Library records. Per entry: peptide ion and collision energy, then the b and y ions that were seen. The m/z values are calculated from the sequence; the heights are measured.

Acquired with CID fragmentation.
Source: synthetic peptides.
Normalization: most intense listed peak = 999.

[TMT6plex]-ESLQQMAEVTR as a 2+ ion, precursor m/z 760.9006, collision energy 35
BEGIN PEAKS
[276.167,60] (y2);
[288.161,10] (y5²⁺);
[359.213,400] (b1);
[375.235,350] (y3);
[446.245,440] (b2);
[504.278,110] (y4);
[559.329,440] (b3);
[575.315,260] (y5);
[581.798,10] (y10²⁺);
[687.387,579] (b4);
[706.355,310] (y6);
[815.446,709] (b5);
[834.414,340] (y7);
[946.487,490] (b6);
[962.472,480] (y8);
[1017.524,470] (b7);
[1075.556,310] (y9);
[1146.566,899] (b8);
[1162.589,999] (y10);
[1245.635,250] (b9);
[1346.682,230] (b10)
END PEAKS

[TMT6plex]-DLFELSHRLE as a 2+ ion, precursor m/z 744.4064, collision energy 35
BEGIN PEAKS
[345.197,662] (b1);
[417.246,84] (y3);
[458.281,315] (b2);
[515.769,11] (y8²⁺);
[536.287,116] (b7²⁺);
[554.305,158] (y4);
[572.311,42] (y9²⁺);
[605.350,673] (b3);
[614.338,999] (b8²⁺);
[641.337,315] (y5);
[670.880,421] (b9²⁺);
[734.392,421] (b4);
[754.421,568] (y6);
[847.476,379] (b5);
[883.463,263] (y7);
[934.508,389] (b6);
[1030.532,347] (y8);
[1071.567,116] (b7);
[1143.616,494] (y9)
END PEAKS

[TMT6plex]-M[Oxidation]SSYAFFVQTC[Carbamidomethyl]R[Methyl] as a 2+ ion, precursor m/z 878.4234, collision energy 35
BEGIN PEAKS
[349.165,50] (y2);
[377.206,220] (b1);
[450.213,100] (y3);
[464.238,60] (b2);
[486.242,50] (y7²⁺);
[521.761,20] (y8²⁺);
[551.270,160] (b3);
[578.271,290] (y4);
[603.292,90] (y9²⁺);
[646.808,20] (y10²⁺);
[677.340,300] (y5);
[690.324,50] (y11²⁺);
[714.333,290] (b4);
[785.370,400] (b5);
[824.408,999] (y6);
[932.439,420] (b6);
[971.477,589] (y7);
[1042.514,609] (y8);
[1079.507,410] (b7);
[1178.575,400] (b8);
[1205.577,360] (y9);
[1292.609,420] (y10);
[1306.634,180] (b9);
[1379.641,729] (y11);
[1407.682,70] (b10);
[1567.712,80] (b11)
END PEAKS

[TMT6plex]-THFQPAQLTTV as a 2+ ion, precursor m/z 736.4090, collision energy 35
BEGIN PEAKS
[219.134,10] (y2);
[320.182,10] (y3);
[331.218,20] (b1);
[420.732,10] (b5²⁺);
[433.266,20] (y4);
[456.250,120] (b6²⁺);
[468.277,80] (b2);
[520.280,999] (b7²⁺);
[561.324,40] (y5);
[576.822,689] (b8²⁺);
[615.345,160] (b3);
[627.346,270] (b9²⁺);
[632.361,30] (y6);
[677.869,220] (b10²⁺);
[743.404,869] (b4);
[840.457,20] (b5);
[857.473,50] (y8);
[911.494,210] (b6);
[1004.541,20] (y9);
[1039.552,220] (b7);
[1152.636,120] (b8);
[1253.684,20] (b9)
END PEAKS

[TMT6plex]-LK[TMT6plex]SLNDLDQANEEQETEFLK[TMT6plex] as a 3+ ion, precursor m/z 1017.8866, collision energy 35
BEGIN PEAKS
[376.276,190] (y1);
[394.276,10] (b3²⁺);
[450.818,20] (b4²⁺);
[489.360,160] (y2);
[507.839,40] (b5²⁺);
[565.353,569] (b6²⁺);
[621.895,100] (b7²⁺);
[636.428,300] (y3);
[679.408,999] (b8²⁺);
[700.512,40] (b2);
[743.438,220] (b9²⁺);
[748.378,20] (y10²⁺);
[765.471,210] (y4);
[778.956,200] (b10²⁺);
[787.544,40] (b3);
[835.978,340] (b11²⁺);
[847.925,20] (y12²⁺);
[866.518,370] (y5);
[900.628,450] (b4);
[965.020,470] (b13²⁺);
[995.561,180] (y6);
[1029.049,140] (b14²⁺);
[1093.571,430] (b15²⁺);
[1123.620,190] (y7);
[1129.698,110] (b6);
[1144.094,180] (b16²⁺);
[1208.616,350] (b17²⁺);
[1242.782,50] (b7);
[1252.662,160] (y8);
[1282.150,300] (b18²⁺);
[1338.692,340] (b19²⁺);
[1355.203,20] (y19²⁺);
[1357.809,140] (b8);
[1381.705,90] (y9);
[1485.868,60] (b9);
[1495.748,110] (y10);
[1556.905,70] (b10);
[1566.785,50] (y11);
[1670.948,20] (b11);
[1694.844,100] (y12);
[1799.990,20] (b12);
[1809.870,10] (y13);
[1922.954,40] (y14);
[1929.033,10] (b13)
END PEAKS

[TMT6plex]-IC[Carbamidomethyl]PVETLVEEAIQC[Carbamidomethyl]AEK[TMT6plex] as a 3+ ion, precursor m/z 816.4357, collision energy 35
BEGIN PEAKS
[343.254,21] (b1);
[376.276,531] (y1);
[489.268,42] (y6²⁺);
[503.285,32] (b2);
[505.318,457] (y2);
[524.787,11] (y7²⁺);
[576.355,308] (y3);
[589.308,42] (y8²⁺);
[653.829,11] (y9²⁺);
[699.406,32] (b4);
[736.386,999] (y4);
[759.905,42] (y11²⁺);
[828.449,32] (b5);
[864.445,319] (y5);
[929.496,42] (b6);
[973.011,32] (y15²⁺);
[977.529,117] (y6);
[1042.580,42] (b7);
[1048.566,32] (y7);
[1053.026,11] (y16²⁺);
[1141.649,117] (b8);
[1270.691,32] (b9);
[1306.651,21] (y9);
[1399.734,53] (b10);
[1470.771,53] (b11);
[1583.855,149] (b12);
[1711.914,21] (b13)
END PEAKS

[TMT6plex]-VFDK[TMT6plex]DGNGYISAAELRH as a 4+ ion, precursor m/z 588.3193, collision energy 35
BEGIN PEAKS
[312.178,20] (y2);
[313.174,30] (y5²⁺);
[329.239,20] (b1);
[348.693,20] (y6²⁺);
[392.209,120] (y7²⁺);
[425.262,130] (y3);
[448.751,70] (y8²⁺);
[474.800,50] (b4²⁺);
[476.307,40] (b2);
[532.313,250] (b5²⁺);
[554.305,140] (y4);
[558.793,10] (y10²⁺);
[560.824,80] (b6²⁺);
[617.845,80] (b7²⁺);
[625.342,250] (y5);
[644.326,80] (y12²⁺);
[646.356,669] (b8²⁺);
[696.379,170] (y6);
[701.839,30] (y13²⁺);
[727.888,999] (b9²⁺);
[732.400,889] (b16³⁺);
[783.411,350] (y7);
[784.430,509] (b10²⁺);
[827.946,90] (b11²⁺);
[863.464,60] (b12²⁺);
[896.495,60] (y8);
[898.983,40] (b13²⁺);
[963.504,30] (b14²⁺);
[1020.046,10] (b15²⁺)
END PEAKS

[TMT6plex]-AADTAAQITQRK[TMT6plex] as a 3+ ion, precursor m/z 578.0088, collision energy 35
BEGIN PEAKS
[301.207,85] (b1);
[330.721,64] (y3²⁺);
[372.244,42] (b2);
[376.276,319] (y1);
[437.787,21] (y5²⁺);
[487.271,489] (b3);
[501.816,64] (y6²⁺);
[532.377,21] (y2);
[537.335,64] (y7²⁺);
[588.319,85] (b4);
[623.377,999] (y9²⁺);
[659.356,213] (b5);
[660.435,42] (y3);
[678.875,149] (b11²⁺);
[680.891,128] (y10²⁺);
[716.409,340] (y11²⁺);
[730.393,149] (b6);
[761.483,64] (y4);
[858.452,255] (b7);
[874.567,42] (y5);
[971.536,42] (b8);
[1002.626,42] (y6);
[1073.663,21] (y7)
END PEAKS

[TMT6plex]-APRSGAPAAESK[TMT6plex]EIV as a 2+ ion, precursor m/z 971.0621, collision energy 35
BEGIN PEAKS
[301.207,40] (b1);
[554.361,40] (b3);
[569.314,20] (b10²⁺);
[641.393,20] (b4);
[698.415,40] (b5);
[717.471,50] (y4);
[769.452,120] (b6);
[791.459,220] (b12²⁺);
[804.503,290] (y5);
[820.962,270] (y14²⁺);
[855.981,999] (b13²⁺);
[912.523,370] (b14²⁺);
[933.545,40] (y6);
[937.542,40] (b8);
[1004.583,60] (y7);
[1008.579,60] (b9);
[1075.620,20] (y8);
[1137.621,280] (b10);
[1172.672,190] (y9);
[1224.653,40] (b11);
[1243.710,40] (y10);
[1300.731,60] (y11);
[1387.763,70] (y12);
[1581.911,10] (b12);
[1640.917,60] (y14)
END PEAKS

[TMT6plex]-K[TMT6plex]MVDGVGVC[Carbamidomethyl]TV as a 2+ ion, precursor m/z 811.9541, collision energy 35
BEGIN PEAKS
[379.165,120] (y3);
[478.233,40] (y4);
[495.296,100] (b5²⁺);
[535.254,20] (y5);
[544.831,330] (b6²⁺);
[573.341,579] (b7²⁺);
[587.428,120] (b1);
[622.875,889] (b8²⁺);
[691.344,390] (y7);
[702.891,999] (b9²⁺);
[718.469,100] (b2);
[753.415,929] (b10²⁺);
[817.537,30] (b3);
[905.440,30] (y9);
[932.564,929] (b4);
[989.585,90] (b5);
[1036.480,10] (y10);
[1088.654,330] (b6);
[1145.675,70] (b7);
[1244.744,380] (b8)
END PEAKS

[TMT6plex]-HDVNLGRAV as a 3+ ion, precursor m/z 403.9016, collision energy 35
BEGIN PEAKS
[189.123,20] (y2);
[291.166,599] (b3²⁺);
[315.190,90] (y6²⁺);
[345.224,30] (y3);
[348.187,999] (b4²⁺);
[367.229,180] (b1);
[402.246,10] (y4);
[482.256,400] (b2);
[515.330,320] (y5);
[546.809,30] (b8²⁺);
[581.324,190] (b3);
[629.373,609] (y6);
[695.367,120] (b4);
[728.441,10] (y7)
END PEAKS